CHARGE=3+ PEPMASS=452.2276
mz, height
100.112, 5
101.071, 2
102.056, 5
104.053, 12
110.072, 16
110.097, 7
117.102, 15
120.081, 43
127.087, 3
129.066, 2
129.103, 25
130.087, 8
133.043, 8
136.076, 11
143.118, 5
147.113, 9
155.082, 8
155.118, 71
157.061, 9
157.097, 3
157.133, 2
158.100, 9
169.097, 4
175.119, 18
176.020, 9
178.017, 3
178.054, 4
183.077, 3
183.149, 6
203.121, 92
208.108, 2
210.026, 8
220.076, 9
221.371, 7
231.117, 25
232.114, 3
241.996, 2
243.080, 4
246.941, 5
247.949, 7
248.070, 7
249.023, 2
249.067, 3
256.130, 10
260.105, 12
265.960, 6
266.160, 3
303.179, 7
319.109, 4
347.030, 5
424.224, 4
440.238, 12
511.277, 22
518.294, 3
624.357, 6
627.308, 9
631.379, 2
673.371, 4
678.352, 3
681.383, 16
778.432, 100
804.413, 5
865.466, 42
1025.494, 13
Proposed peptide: VMVC[Carbamidomethyl]SPGLAHQR
Chance of being right: 0.99
Other candidates: n/a
Mods: carbamidomethylation on C4
Molecular formula: C56H95N19O16S2
Calculated monoisotopic mass: 1353.6646 Da
Share of listed intensity explained: 55%
Cleavages seen: 10 of 11
Peak assignments:
175.119 y1
303.179 y2
440.238 y3
511.277 y4
624.357 y5
681.383 y6
778.432 y7
865.466 y8
1025.494 y9
231.117 b2
424.224 y8-H2O^2+
203.121 a2
127.087 int PG-CO
155.082 int PG
220.076 int C[Carbamidomethyl]S-CO
232.114 int VC[Carbamidomethyl]-CO
248.070 int C[Carbamidomethyl]S
260.105 int VC[Carbamidomethyl]
101.071 imm Q
104.053 imm M
110.072 imm H
133.043 imm C(cam)

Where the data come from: Protease: trypsin. The instrument in this experiment was Orbitrap Fusion. Multiply charged fragments may be listed at their singly charged m/z, since the data were charge-deconvoluted.